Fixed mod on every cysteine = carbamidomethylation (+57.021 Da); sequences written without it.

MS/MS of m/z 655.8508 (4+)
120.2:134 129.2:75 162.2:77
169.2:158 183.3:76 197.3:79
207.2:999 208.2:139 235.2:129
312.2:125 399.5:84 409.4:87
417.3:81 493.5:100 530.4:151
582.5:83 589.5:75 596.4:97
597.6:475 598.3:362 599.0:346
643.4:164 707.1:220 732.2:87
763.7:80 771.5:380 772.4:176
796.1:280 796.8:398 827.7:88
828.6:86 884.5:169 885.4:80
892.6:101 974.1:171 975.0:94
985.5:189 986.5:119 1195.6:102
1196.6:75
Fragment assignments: immonium F at 120.2; a2 at 207.2; b2 at 235.2; y3 at 417.3; y8^2 at 493.5; y4 at 530.4; y10^2 at 598.3; y5 at 643.4; y12^2 at 707.1; y6 at 771.5; y6 13C at 772.4; y20^3 at 796.1; y7 at 884.5; y7 13C at 885.4; y15^2 at 892.6; y16^2 at 974.1; y8 at 985.5; y8 13C at 986.5; y10 at 1195.6; y10 13C at 1196.6
Peptide call: SFPVDKYEIEGCPLTLQILNKR
Reliability: near certain
Runners-up: none
Modified residues: only the fixed ones | Matched intensity: 60% | Bonds covered: 11 of 21 | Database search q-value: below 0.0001 | Precursor neutral mass: 2619.374 Da

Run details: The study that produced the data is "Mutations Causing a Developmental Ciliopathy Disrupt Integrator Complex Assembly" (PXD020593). Species in the dataset: Drosophila melanogaster and Homo sapiens. The sample: strain: S2. The digestion used trypsin. Tandem mass spectra were obtained on Orbitrap Fusion. MS2 resolution: low (0.5 m/z tolerance).